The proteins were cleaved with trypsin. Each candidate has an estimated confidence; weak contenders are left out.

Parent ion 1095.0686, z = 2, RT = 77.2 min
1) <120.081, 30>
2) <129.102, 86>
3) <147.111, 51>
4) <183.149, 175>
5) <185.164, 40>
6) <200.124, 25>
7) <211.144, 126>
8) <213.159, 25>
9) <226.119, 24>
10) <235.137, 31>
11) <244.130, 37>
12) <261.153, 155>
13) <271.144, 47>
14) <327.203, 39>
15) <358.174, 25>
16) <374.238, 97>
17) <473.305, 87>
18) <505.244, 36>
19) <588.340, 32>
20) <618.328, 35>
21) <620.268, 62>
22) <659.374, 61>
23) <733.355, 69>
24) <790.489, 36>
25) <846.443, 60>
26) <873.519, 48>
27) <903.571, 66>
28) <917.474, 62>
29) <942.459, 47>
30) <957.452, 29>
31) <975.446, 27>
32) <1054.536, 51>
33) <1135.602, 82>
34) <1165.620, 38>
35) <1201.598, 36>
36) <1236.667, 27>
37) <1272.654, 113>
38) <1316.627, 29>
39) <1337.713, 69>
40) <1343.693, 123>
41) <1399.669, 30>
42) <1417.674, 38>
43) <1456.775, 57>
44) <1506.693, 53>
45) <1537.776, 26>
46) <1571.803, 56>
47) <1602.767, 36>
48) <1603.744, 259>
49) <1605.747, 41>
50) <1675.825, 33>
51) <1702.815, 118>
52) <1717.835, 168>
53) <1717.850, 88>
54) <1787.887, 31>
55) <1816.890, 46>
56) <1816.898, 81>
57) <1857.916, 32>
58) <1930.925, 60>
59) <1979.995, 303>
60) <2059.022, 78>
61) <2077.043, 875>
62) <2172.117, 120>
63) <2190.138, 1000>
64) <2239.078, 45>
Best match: LPPYFDIAHFDTIADVLNK
Est. probability: 99%
Elemental formula: C104H153N23O29
Precursor mass error: +1.0 ppm
Explained intensity: 34%
Cleavages seen: 15 of 18
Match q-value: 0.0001
Ion assignments:
m/z 147.11: y1
m/z 261.15: y2
m/z 374.24: y3
m/z 473.31: y4
m/z 588.34: y5
m/z 659.37: y6
m/z 1135.60: y10
m/z 1272.65: y11
m/z 1343.69: y12
m/z 1456.78: y13
m/z 1571.80: y14
m/z 211.14: b2
m/z 618.33: b5
m/z 733.36: b6
m/z 846.44: b7
m/z 917.47: b8
m/z 1054.54: b9
m/z 1201.60: b10
m/z 1316.63: b11
m/z 1417.67: b12
m/z 129.10: y1-18
m/z 244.13: y2-17
m/z 2059.02: y18-17
m/z 1399.67: b12-18
m/z 183.15: a2
m/z 327.20: internal VLN
m/z 358.17: internal PPY
m/z 505.24: internal PPYF
m/z 620.27: internal PPYFD
m/z 120.08: imm F